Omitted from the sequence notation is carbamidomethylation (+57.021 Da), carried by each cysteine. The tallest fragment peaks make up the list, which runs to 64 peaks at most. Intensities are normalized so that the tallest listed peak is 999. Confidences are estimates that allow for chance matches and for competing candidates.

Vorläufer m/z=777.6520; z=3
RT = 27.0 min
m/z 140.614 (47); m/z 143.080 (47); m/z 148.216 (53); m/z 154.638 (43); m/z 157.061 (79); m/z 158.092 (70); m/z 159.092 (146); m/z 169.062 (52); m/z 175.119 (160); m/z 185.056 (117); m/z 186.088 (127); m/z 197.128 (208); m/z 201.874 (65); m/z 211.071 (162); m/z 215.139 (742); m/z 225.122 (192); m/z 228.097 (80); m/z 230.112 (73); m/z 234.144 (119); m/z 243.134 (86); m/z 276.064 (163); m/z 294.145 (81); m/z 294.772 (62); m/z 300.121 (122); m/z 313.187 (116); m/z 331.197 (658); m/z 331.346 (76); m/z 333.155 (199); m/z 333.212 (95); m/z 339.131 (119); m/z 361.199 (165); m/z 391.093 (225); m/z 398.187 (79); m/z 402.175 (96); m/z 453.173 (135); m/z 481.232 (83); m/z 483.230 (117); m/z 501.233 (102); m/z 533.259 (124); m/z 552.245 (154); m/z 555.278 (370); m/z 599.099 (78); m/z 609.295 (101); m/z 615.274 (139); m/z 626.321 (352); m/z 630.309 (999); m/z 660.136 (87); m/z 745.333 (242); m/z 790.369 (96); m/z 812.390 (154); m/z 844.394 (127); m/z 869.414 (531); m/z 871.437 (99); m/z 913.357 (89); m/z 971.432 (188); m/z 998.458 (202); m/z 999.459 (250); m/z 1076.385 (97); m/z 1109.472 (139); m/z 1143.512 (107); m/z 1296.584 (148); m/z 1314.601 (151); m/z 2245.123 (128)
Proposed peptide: CDDPDRNCATQEGWAGHWR
P(correct): 0.99
Also possible: nothing close
Mods: only the fixed ones
Elemental formula: C95H135N33O33S2
Intensity explained: 30%
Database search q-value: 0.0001
Protein: Major allergen Asp f 2 (MMYC01_208695, A0A175VVR6)
Residues: 5-23
Taxon: Madurella mycetomatis
Explained peaks: [(158.092, "y1-NH3+"), (159.092, "imm. W"), (175.119, "y1+"), (276.064, "b2+"), (361.199, "y2+"), (391.093, "b3+"), (398.187, "y6-NH3++"), (481.232, "y3-NH3+"), (483.230, "internal PDRN"), (555.278, "y4+"), (609.295, "y5-NH3+"), (626.321, "y5+"), (812.390, "y6+"), (869.414, "y7+"), (998.458, "y8+"), (999.459, "y8+ 13C")]

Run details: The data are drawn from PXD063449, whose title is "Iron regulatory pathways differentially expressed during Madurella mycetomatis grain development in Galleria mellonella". In terms of species, the sample is from Madurella mycetomatis. enzyme=trypsin. The measurements used Q Exactive as the mass spectrometer and HCD for fragmentation.